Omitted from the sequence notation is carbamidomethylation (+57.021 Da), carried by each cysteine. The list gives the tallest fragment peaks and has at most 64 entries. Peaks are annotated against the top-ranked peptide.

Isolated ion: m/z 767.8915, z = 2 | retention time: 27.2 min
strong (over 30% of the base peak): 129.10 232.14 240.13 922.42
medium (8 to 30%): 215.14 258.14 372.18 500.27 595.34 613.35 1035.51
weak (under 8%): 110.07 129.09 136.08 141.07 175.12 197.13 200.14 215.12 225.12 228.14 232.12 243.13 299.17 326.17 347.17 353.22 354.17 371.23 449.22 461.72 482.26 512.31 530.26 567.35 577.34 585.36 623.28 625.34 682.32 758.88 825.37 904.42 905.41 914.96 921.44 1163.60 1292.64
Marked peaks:
175.12 → y1 +R
232.14 → y2 +G
347.17 → y3 +N(deam)
623.28 → y5 +FE
825.37 → y7 +TT
922.42 → y8 +P
461.72 → y8++
1035.51 → y9 +I
1163.60 → y10 +K
1292.64 → y11 +E
243.13 → b2 +EI
372.18 → b3 +E
500.27 → b4 +K
613.35 → b5 +I
904.42 → y8-H2O
225.12 → b2-H2O
354.17 → b3-H2O
482.26 → b4-H2O
595.34 → b5-H2O
215.14 → a2
585.36 → a5
758.88 → prec-H2O++
240.13 → internal EK-H2O
258.14 → internal EK
371.23 → internal IEK
Likeliest peptide: EIEKIPTTFEN(deam)GR 99%
PTMs: deamidation on N11; Chemical formula: C67H107N17O24; Calculated monoisotopic mass: 1533.7675 Da; Error: +0.6 ppm; Cleavages seen: 9 of 12; Measured neutral mass: 1533.768 Da; Order not fixed by the main ion series: E1-I2, F9-E10

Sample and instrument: The analysed material came from Homo sapiens. Experimental condition: material: urine; clinical group: healthy; extract: protein fraction (ultrafiltration retentate, digested); fraction: fraction 6; method: LC-MS/MS, Q Exactive. The data were collected using HCD fragmentation.